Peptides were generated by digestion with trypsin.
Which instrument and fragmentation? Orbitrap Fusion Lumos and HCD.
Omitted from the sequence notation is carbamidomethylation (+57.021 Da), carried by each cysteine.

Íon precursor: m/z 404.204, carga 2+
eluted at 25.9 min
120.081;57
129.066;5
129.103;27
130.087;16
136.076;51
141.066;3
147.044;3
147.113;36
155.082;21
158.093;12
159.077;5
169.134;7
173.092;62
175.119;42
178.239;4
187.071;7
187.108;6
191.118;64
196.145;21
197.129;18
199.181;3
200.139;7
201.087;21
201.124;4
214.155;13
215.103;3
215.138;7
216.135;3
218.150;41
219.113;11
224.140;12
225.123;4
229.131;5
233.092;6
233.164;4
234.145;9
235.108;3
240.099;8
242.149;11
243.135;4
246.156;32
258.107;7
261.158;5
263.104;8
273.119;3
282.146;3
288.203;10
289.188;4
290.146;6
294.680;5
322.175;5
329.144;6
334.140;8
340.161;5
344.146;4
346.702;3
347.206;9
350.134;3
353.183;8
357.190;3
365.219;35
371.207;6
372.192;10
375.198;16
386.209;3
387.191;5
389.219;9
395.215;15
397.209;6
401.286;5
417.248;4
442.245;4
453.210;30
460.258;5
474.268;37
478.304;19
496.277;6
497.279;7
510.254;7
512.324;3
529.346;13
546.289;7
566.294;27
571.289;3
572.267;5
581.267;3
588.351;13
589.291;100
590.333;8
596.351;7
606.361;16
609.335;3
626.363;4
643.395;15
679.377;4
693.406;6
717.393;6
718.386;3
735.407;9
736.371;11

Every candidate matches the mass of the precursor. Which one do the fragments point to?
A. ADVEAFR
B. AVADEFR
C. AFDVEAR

C, sequence AFDVEAR.

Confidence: 99%
Annotated peaks: 120.081 imm. F, 158.093 y1-NH3, 175.119 y1, 191.118 a2, 219.113 b2, 229.131 y2-NH3, 246.156 y2, 334.140 b3, 344.146 internal DVE, 357.190 y3-H2O, 375.198 y3, 474.268 y4, 571.289 y5-H2O, 572.267 y5-NH3, 589.291 y5, 736.371 y6